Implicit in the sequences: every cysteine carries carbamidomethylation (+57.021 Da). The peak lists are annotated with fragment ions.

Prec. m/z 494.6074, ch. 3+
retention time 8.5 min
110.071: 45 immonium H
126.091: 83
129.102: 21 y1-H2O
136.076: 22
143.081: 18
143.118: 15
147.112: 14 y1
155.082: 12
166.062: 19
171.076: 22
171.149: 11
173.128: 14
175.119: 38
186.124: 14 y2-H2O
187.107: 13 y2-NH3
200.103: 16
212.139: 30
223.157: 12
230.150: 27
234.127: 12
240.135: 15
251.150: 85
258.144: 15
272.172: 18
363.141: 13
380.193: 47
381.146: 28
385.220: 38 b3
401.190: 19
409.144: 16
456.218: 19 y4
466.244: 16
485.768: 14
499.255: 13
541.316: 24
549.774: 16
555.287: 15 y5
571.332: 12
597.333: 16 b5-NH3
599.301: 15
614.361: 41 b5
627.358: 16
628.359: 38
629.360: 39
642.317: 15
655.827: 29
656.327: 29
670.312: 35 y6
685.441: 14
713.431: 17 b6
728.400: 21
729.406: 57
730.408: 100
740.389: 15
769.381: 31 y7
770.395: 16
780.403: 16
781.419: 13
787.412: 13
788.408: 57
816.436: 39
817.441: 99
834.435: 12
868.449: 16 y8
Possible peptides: {"Q[Deamidated]VRTKVVDVHDGK": "75%"}

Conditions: The sample under study is from Bos taurus. Conditions of this sample: strain: Holstein; material: rumen epithelium. For digestion, trypsin was used. Recorded with HCD fragmentation (instrument: Q Exactive HF).